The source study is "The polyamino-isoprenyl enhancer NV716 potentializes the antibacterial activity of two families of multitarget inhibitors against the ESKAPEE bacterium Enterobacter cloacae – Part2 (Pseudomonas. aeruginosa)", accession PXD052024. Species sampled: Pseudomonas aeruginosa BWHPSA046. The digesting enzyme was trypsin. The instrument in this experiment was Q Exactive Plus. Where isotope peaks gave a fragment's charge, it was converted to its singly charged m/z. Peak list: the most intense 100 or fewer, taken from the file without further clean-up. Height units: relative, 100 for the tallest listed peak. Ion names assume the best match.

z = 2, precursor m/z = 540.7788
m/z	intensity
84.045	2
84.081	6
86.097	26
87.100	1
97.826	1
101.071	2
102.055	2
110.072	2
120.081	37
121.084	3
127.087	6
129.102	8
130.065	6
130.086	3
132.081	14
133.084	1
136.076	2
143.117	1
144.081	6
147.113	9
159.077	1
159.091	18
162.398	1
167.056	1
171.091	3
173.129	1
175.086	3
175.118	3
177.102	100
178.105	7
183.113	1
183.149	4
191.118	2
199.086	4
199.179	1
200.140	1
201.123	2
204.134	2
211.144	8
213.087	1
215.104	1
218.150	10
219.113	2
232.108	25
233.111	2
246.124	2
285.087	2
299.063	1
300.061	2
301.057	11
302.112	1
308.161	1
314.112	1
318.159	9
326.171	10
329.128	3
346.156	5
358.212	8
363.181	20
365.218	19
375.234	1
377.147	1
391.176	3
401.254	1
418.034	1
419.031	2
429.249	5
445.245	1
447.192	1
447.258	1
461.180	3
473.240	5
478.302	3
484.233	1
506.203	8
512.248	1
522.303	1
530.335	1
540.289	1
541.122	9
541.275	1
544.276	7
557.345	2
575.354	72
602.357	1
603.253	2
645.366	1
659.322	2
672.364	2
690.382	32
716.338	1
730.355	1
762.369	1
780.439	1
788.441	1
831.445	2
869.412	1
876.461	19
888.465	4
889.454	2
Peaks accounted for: y1 +K (147.11), y2 +A (218.15), y3 +F (365.22), y4 +L (478.30), y5 +P (575.35), y6 +D (690.38), y7 +W (876.46), b2 +[+57.0215]-FW (391.18), b3 +D (506.20), b4 +P (603.25), b5 +L (716.34), y1-H2O (129.10), y1-NH3 (130.09), y2-H2O (200.14), y2-NH3 (201.12), y6-H2O (672.36), a1 (177.10), a2 (363.18), internal PL-CO (183.15), internal FA-CO (191.12), internal PL (211.14), internal DP (213.09), internal FA (219.11), internal WD (302.11), internal DPL (326.17), internal PLF (358.21), internal PLFA (429.25), internal DPLF (473.24), internal WDPL (512.25), immonium K-NH3 (84.08), immonium L/I (86.10), immonium F (120.08), immonium W (159.09), immonium L/I iso1 (87.10), immonium F iso1 (121.08), a1 iso1 (178.11)
Top hit: [+57.0215]-FWDPLFAK - 90%
Modifications: carbamidomethylation on the N-terminus
Molecular formula: C55H73N11O12
Calculated monoisotopic mass: 1079.5440 Da
Matched intensity: 72%
Observed mass: 1079.543 Da
Stretches of unproven order: none